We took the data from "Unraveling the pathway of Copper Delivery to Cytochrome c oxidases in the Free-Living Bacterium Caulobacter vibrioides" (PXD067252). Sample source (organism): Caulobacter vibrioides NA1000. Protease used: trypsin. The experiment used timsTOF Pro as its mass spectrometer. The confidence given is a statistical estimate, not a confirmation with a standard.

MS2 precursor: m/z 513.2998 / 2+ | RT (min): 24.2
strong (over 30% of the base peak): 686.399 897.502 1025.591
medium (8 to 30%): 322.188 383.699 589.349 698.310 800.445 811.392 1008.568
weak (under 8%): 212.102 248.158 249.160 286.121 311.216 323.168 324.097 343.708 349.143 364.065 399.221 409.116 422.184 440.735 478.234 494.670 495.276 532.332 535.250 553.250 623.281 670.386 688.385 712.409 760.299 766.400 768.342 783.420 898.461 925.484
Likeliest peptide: KPNPGMILR (0.99)
Modified residues: none | Molecular formula: C45H80N14O11S | Calculated monoisotopic mass: 1024.5852 Da | Share of listed intensity explained: 68% | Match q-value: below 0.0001 | From protein: D,D-heptose 1,7-bisphosphate phosphatase (CCNA_03731, A0A0H3CCB7) | Protein positions: 117-125 | Organism: Caulobacter vibrioides | Order not shown by the fragments: M6-R9
Assigned peaks: 532.33 y4, 589.35 y5, 686.40 y6, 343.71 y6^2, 800.45 y7, 897.50 y8, 783.42 y7-NH3, 440.74 y8-NH3^2, 322.19 b3-H2O, 323.17 b3-NH3, 1025.59 p, 286.12 internal PGM